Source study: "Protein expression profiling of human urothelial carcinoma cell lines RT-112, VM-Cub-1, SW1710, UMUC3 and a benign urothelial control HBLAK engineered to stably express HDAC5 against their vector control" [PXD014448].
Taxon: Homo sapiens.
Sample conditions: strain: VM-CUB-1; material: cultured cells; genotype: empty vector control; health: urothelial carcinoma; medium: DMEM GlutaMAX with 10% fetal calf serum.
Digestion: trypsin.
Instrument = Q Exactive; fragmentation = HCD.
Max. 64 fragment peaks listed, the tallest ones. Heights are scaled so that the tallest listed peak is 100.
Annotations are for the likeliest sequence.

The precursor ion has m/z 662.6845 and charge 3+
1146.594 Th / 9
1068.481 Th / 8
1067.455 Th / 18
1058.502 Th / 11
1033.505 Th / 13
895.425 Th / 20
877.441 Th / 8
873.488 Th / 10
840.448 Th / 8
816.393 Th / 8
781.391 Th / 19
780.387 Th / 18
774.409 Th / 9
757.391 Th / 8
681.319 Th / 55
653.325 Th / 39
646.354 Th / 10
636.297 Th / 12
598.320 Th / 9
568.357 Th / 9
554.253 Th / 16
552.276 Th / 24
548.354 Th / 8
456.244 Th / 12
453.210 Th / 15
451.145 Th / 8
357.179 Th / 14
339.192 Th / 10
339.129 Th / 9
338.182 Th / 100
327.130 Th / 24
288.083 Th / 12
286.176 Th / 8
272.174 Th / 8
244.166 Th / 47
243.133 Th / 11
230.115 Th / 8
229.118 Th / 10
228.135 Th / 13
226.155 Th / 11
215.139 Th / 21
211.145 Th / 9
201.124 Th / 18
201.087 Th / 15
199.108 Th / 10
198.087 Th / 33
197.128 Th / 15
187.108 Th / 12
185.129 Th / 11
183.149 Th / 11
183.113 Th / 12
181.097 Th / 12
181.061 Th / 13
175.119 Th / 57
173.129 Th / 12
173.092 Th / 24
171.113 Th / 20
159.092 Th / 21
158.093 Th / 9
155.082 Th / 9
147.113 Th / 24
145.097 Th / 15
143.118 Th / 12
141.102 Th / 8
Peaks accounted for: 147.113 y1, 171.113 a2, 1033.505 y8, 181.097 b2-H2O, 873.488 y7, 646.354 y5, 199.108 b2, 1146.594 y9, 598.320 b6, 774.409 y6, 757.391 y6-NH3, 840.448 b8
Best match: TPLTQGLELC(cam)VQNEQKK [90%]
Chemical formula: C84H144N24O29S
Theoretical neutral mass: 1985.0252 Da
Explained intensity: 13%
Bond coverage: 8 of 16
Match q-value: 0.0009
Taxon: Homo sapiens
Residues the ladder does not order: T1-P2, L3-G6, L7-E8, N13-K16